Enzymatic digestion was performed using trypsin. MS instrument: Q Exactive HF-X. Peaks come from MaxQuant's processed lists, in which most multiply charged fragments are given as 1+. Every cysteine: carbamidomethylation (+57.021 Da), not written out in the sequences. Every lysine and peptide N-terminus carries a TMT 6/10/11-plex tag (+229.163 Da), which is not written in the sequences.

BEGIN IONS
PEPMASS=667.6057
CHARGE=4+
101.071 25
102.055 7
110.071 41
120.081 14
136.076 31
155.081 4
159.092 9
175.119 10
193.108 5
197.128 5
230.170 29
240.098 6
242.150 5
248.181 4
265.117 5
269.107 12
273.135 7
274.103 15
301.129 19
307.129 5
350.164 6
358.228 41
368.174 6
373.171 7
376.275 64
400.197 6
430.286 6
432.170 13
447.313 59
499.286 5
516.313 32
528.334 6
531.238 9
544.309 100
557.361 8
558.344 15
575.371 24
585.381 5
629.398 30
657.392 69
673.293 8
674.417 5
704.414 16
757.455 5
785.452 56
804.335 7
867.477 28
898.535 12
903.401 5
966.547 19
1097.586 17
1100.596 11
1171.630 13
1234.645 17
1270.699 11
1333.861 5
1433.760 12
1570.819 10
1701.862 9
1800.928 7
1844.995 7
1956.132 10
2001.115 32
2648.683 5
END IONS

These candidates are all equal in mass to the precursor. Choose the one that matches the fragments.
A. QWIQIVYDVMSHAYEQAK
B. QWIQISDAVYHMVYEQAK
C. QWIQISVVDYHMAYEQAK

B
For the b and y ions, the match counts are 11 for A, 20 for B and 11 for C.

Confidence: very high, 99%
Marked peaks: 376.275 = y1, 447.313 = y2, 575.371 = y3, 704.414 = y4, 867.477 = y5, 966.547 = y6, 1097.586 = y7, 1234.645 = y8, 358.228 = b1, 544.309 = b2, 657.392 = b3, 785.452 = b4, 898.535 = b5, 1100.596 = b7, 1171.630 = b8, 1270.699 = b9, 1433.760 = b10, 1570.819 = b11, 1701.862 = b12, 1800.928 = b13, 430.286 = y2-17, 557.361 = y3-18, 558.344 = y3-17, 516.313 = a2, 629.398 = a3, 757.455 = a4, 242.150 = internal IQ, 269.107 = internal HM, 273.135 = internal YH-28, 274.103 = internal SDA, 301.129 = internal YH, 368.174 = internal HMV, 373.171 = internal SDAV, 400.197 = internal VYH, 432.170 = internal YHM, 531.238 = internal VYHM, 101.071 = Imm-Q, 102.055 = Imm-E, 110.071 = Imm-H, 136.076 = Imm-Y, 159.092 = Imm-W, 230.170 = tag ion